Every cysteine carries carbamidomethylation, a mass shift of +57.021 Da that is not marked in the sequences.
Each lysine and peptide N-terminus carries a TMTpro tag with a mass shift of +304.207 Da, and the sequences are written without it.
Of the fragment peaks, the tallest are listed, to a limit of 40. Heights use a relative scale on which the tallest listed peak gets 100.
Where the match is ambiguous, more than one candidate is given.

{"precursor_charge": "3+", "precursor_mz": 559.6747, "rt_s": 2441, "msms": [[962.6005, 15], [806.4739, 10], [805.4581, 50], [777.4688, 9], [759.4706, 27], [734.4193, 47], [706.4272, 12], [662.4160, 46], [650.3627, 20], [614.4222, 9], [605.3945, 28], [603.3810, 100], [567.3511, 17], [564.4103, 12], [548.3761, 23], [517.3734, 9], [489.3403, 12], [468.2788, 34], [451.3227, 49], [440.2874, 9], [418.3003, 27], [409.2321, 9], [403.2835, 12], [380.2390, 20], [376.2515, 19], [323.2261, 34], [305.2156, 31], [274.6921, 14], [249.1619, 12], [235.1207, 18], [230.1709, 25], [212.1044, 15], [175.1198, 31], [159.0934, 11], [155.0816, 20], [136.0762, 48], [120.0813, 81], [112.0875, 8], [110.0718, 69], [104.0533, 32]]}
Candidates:
* ALNMAIPGGPK (0.99)
Chemical formula: C63[13C]14H131N15[15N]4O19S
Intensity explained: 51%
Bond coverage: 10 of 10
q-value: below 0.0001
Protein: Pre-mRNA-processing-splicing factor 8 (Prpf8, Q99PV0)
Position in protein: 268-278
Residues whose order the peaks leave open: none
Interpreted peaks:
mz,ion
104.05,immonium M
155.08,int PG
212.10,int PGG
274.69,y2 2+
305.22,cleaved tag
376.25,b1
380.24,y5 2+
451.32,y1
489.34,b2
548.38,y2
603.38,b3
605.39,y3
662.42,y4
706.43,a4
734.42,b4
759.47,y5
777.47,a5
805.46,b5

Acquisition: The sample originates from Mus musculus. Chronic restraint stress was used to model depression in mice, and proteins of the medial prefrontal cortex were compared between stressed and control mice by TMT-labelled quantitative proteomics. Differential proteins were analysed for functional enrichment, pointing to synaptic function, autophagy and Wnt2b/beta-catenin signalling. Protein digestion was performed with trypsin. The data come from Orbitrap Fusion Lumos.